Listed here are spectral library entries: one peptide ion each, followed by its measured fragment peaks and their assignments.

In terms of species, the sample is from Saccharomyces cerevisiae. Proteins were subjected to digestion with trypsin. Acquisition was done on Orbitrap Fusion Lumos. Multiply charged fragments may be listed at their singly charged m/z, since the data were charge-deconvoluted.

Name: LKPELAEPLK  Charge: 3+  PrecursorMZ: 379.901
181.097	34	?
183.149	357	int(PL-CO)
185.128	49	int(LA)
197.128	30	?
197.165	36	?
199.108	205	int(PE-CO)
199.180	47	?
201.087	73	int(AE)
201.123	28	?
204.134	38	?
209.092	43	int(PE-H2O)
211.144	180	int(PL)
225.160	38	b2-NH3
226.119	57	?
226.155	61	int(KP)
227.103	406	int(PE)
228.134	48	?
229.155	40	?
242.186	134	b2
244.129	88	?
249.098	31	?
260.197	300	y2
270.181	48	?
293.223	199	?
294.182	49	?
298.140	56	int(AEP)
313.224	41	?
322.178	35	int(PEL-H2O)
330.696	32	?
339.239	68	b3
340.187	302	int(PEL)
355.198	48	int(KPE)
357.250	999	y3
365.183	36	?
383.193	286	?
383.229	28	?
390.235	40	?
411.224	128	int(PELA)
440.288	41	a4
451.257	113	b4-NH3
468.283	564	b4
486.293	94	y4
494.299	47	?
496.278	121	?
503.320	28	?
521.309	29	?
530.332	42	?
533.303	31	?
539.319	110	y5-H2O
540.267	88	int(PELAE)
553.372	71	?
557.330	291	y5
564.341	85	b5-NH3
567.315	86	?
574.383	31	?
606.318	27	?
616.403	27	?
645.374	27	?
668.363	71	?
670.415	125	y6
781.447	41	b7
799.456	75	y7
896.510	162	y8
1024.604	58	y9
Posterior probability: 99%

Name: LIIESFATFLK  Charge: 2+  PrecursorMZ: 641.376
183.149	106	?
197.129	82	?
199.180	803	a2
201.123	147	?
206.595	48	?
211.144	60	?
213.159	68	?
215.139	134	int(IE-CO)
217.135	55	?
226.119	95	?
227.175	539	b2
229.118	97	?
229.130	101	?
239.652	56	?
243.134	161	int(IE)
262.798	56	?
298.177	59	?
314.206	70	?
325.211	97	?
329.146	69	?
330.129	66	?
357.250	133	?
362.806	55	?
379.328	52	?
396.249	60	?
411.260	129	?
426.234	77	?
457.212	163	?
504.318	91	?
510.329	133	?
524.343	95	?
579.352	95	y5
623.315	81	?
674.553	78	?
674.623	55	?
726.420	81	y6
778.387	112	?
813.451	474	y7
924.485	78	y8-H2O
936.543	70	?
942.494	548	y8
1004.556	70	?
1007.614	79	?
1041.539	89	?
1055.578	999	y9
1255.194	66	?
Posterior probability: 99%

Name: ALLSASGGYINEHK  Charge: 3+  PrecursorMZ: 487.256
183.113	162	?
185.129	444	b2
186.124	52	?
187.144	245	?
188.103	223	?
197.129	70	?
198.088	71	int(ASG-H2O)
199.072	107	?
199.181	80	?
201.124	147	?
212.103	73	?
215.139	486	?
216.098	303	int(ASG)
227.067	137	?
228.135	88	?
229.155	105	?
241.082	140	?
243.134	319	?
245.077	97	?
254.150	118	?
260.197	79	?
266.162	62	y2-H2O
277.155	61	?
284.172	160	y2
287.099	59	?
328.224	138	?
330.182	74	?
354.179	93	?
356.110	169	?
357.214	70	?
372.188	58	?
374.121	61	?
374.238	67	?
431.262	311	?
456.234	100	?
467.262	105	?
470.233	67	?
478.745	72	?
479.240	63	?
485.274	67	?
527.258	248	y4
546.289	459	?
547.274	178	?
572.773	53	y11-H2O²⁺
640.342	251	y5
645.358	358	?
646.348	53	?
716.394	134	?
742.374	72	?
745.443	76	?
749.384	60	?
759.403	523	?
772.433	264	?
803.405	162	y6
825.407	55	?
853.404	54	?
860.430	350	y7
870.432	169	?
871.422	54	?
917.448	659	y8
1004.480	999	y9
1075.517	370	y10
1162.550	366	y11
1275.638	67	y12
Posterior probability: 99%

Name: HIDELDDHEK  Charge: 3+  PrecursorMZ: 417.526
183.114	44	?
199.181	46	?
201.124	50	int(ID-CO)
202.533	35	?
207.111	101	y3²⁺
216.826	44	?
217.082	52	int(DE-CO)
223.156	530	a2
225.098	36	int(DH-CO)
229.118	73	int(ID)
233.243	34	?
234.144	42	?
236.067	40	?
245.078	85	int(DE)
246.730	32	?
249.099	51	int(HE-H2O)
251.150	432	b2
253.094	146	int(DH)
258.145	109	y2-H2O
264.624	133	y4²⁺
267.109	163	int(HE)
276.157	75	y2
298.348	41	?
304.619	42	?
322.138	41	y5²⁺
345.976	48	?
346.974	214	?
348.167	312	b3-H2O
350.109	65	?
358.161	52	int(IDE)
366.178	474	b3
368.121	218	int(DDH)
378.678	59	y6²⁺
382.137	106	int(DHE)
383.205	64	?
413.215	293	y3
413.759	34	?
434.199	72	y7-H2O²⁺
438.201	47	?
467.225	158	a4
495.221	999	b4
497.164	174	int(DDHE)
528.243	229	y4
562.241	68	?
608.305	74	b5
610.249	54	?
625.259	166	y5-H2O
643.269	615	y5
723.331	44	b6
838.361	58	b7
854.313	45	?
901.504	38	?
1000.424	91	y8
1001.239	63	?
1069.218	44	?
1107.079	42	?
1250.568	155	precursor
Posterior probability: 99%